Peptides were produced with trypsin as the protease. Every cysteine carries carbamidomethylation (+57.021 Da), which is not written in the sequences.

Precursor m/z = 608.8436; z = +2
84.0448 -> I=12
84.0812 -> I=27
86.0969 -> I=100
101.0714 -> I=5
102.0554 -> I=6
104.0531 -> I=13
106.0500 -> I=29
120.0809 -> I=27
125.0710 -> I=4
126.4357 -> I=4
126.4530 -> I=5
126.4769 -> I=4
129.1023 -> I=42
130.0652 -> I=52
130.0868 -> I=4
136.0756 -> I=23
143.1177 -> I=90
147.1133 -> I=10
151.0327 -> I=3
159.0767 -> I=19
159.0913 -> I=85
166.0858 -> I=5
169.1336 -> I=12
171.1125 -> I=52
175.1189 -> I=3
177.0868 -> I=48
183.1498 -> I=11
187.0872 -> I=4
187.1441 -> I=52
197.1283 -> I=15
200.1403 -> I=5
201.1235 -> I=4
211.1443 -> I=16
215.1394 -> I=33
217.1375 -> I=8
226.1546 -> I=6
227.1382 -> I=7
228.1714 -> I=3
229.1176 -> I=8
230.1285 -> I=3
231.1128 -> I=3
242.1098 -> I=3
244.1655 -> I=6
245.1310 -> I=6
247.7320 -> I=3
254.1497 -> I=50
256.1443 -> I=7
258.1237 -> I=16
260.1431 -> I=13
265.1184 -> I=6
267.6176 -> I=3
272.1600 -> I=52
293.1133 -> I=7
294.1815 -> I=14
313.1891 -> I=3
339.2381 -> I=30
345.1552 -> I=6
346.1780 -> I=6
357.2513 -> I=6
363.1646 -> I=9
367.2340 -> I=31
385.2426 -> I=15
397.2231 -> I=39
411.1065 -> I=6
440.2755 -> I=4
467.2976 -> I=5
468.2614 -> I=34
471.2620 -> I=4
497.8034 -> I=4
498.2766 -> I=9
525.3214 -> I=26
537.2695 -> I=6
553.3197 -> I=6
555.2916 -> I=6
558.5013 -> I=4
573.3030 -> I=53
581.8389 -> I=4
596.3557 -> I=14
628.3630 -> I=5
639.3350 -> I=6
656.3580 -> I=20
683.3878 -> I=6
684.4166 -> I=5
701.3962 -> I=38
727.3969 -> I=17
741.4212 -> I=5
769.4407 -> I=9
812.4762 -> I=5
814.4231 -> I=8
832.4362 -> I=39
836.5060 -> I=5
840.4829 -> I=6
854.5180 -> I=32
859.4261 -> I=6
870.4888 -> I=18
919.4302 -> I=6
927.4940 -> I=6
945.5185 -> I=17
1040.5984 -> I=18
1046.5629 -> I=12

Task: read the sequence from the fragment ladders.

The precursor, m/z 608.8436 with charge state 2+, has neutral mass 1215.673 Da.

y series from the C-terminal end, starting value H2O + H+ (19.018):
y1 106.0500: +87.0322 = S
y2 177.0868: +71.0368 = A
y3 363.1646: +186.0778 = W
y5 573.3030: +210.1384 = maybe L/I + P; order not shown
y6 701.3962: +128.0932 = K
y7 832.4362: +131.0400 = M
y8 945.5185: +113.0823 = L/I
y9 1046.5629: +101.0444 = T
From the end of the y ladder to the whole peptide (MH+): 170.12 = maybe A + V, or G + L/I; order not shown

b ions read from the N-terminal end; the starting point is a proton (1.007):
b2 171.1125: +170.1052 = maybe A + V, or G + L/I; order not shown
b3 272.1600: +101.0475 = T
b4 385.2426: +113.0826 = L/I
b? 741.4212: +356.1786 = an unresolved gap
b? 854.5180: +113.0968 = L/I
b? 1040.5984: +186.0804 = W
Remainder from the last b ion to MH+ minus water: 158.07 = maybe A + S, or G + T; order not shown

b 741.4212 plus y 573.3030 differs from the neutral mass plus two protons by 97.04 = P

So far the sequence reads <170.1052>TLMKPLWAS, with masses in place of the unread parts. Leu and Ile weigh the same, so both are written L.

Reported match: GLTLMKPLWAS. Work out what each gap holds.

The gap of 170.1052 is GL, calculated 170.106.
Calculated mass 1215.669 Da; observed 1215.673 Da.

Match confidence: 0.99
Fragment ions:
y1+ +S: 106.05
y2+ +A: 177.09
y3+ +W: 363.16
y5+ +PL: 573.30
y6+ +K: 701.40
y7+ +M: 832.44
y8+ +L: 945.52
y9+ +T: 1046.56
b2+ +GL: 171.11
b3+ +T: 272.16
b4+ +L: 385.24
b7+ +MKP: 741.42
b8+ +L: 854.52
b9+ +W: 1040.60
y2-H2O+: 159.08
y3-H2O+: 345.16
y5-H2O+: 555.29
y6-H2O+: 683.39
y7-H2O+: 814.42
b3-H2O+: 254.15
b4-H2O+: 367.23
b5-H2O+: 498.28
b8-H2O+: 836.51
a2+: 143.12
a3+: 244.17
a4+: 357.25
PL-CO internal: 183.15
LT-CO internal: 187.14
LT-H2O internal: 197.13
PL internal: 211.14
LT internal: 215.14
LM-CO internal: 217.14
KP internal: 226.15
WA-CO internal: 230.13
LM internal: 245.13
WA internal: 258.12
MK internal: 260.14
KPL internal: 339.24
TLM internal: 346.18
PLW internal: 397.22
PLWA internal: 468.26
imm K-NH3: 84.08
imm L/I: 86.10
imm M: 104.05
imm W: 159.09